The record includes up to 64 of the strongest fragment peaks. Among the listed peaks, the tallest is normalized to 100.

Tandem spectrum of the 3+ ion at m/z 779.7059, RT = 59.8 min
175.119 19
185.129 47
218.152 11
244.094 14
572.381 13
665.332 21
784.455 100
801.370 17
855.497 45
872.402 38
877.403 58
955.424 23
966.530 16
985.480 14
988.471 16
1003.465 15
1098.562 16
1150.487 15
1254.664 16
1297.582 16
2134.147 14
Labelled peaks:
  175.119 y1
  665.332 y5
  877.403 y7
  1150.487 y10
  1297.582 y11
  1003.465 y18^2+
  185.129 b2
Leading candidate: AIFPNGGFVHFASDPDFVEDR (90%)
Molecular formula: C108H149N27O32
Error: +4.1 ppm
Backbone bonds with an ion: 7 of 20
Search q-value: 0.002
Observed mass: 2336.096 Da
Order not fixed by the main ion series: A1-I2, P4-H10, A12-D14, P15-D16, F17-D20
Probable co-eluting peptide: VSADEDAIALVGVDQAPDAGLLAK (3+), giving y2 218.152, y6 572.381, y8 784.455, y9 855.497, b9 872.402, b10 985.480, y13 1254.664

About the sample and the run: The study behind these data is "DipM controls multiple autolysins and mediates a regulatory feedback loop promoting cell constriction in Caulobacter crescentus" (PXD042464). Source organism: Caulobacter vibrioides. Digestion: trypsin. Instrument: Q Exactive Plus; fragmentation: HCD.